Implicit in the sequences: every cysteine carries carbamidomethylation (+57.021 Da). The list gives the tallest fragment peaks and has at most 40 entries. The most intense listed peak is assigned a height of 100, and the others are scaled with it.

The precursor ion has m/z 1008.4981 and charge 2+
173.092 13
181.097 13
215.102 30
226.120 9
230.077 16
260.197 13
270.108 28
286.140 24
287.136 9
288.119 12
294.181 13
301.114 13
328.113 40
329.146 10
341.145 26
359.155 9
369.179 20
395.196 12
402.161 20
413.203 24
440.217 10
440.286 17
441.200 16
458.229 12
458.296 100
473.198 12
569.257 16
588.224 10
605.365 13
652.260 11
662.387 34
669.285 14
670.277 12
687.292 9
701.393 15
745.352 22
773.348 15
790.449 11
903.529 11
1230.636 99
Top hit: VDATANDVPDDIQGFPTIK
Probability: 99%
Other possibilities: n/a
Chemical formula: C88H138N22O32
Calculated monoisotopic mass: 2014.9848 Da
Precursor error: -1.5 ppm
Intensity explained: 76%
Source protein: Protein disulfide-isomerase (MMYC01_208773, A0A175VSH5)
Position in protein: 416-434
Precursor neutral mass: 2014.982 Da
Fragment matches:
260.197  y2
458.296  y4
605.365  y5
662.387  y6
790.449  y7
903.529  y8
1230.636  y11
215.102  b2
286.140  b3
458.229  b5
687.292  b7
440.286  y4-H2O
369.179  b4-H2O
440.217  b5-H2O
669.285  b7-H2O
173.092  internal AT
230.077  internal ND
270.108  internal DAT-H2O
287.136  internal TAN
288.119  internal DAT
301.114  internal AND
328.113  internal PDD
329.146  internal NDV
359.155  internal DATA
402.161  internal TAND
441.200  internal PDDI
569.257  internal PDDIQ

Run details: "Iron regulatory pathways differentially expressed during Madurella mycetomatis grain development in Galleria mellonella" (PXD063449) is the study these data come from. This sample is of Madurella mycetomatis origin. Conditions of this sample: strain: MM55; material: mycelia; treatment: iron limitation; time: 7 days; medium: iron-deplete yeast nitrogen base with glucose and glutamine, pH 6.5; extract: SDS lysate, FASP tryptic digest. Protein cleavage by trypsin. MS/MS on Q Exactive, fragmentation by HCD.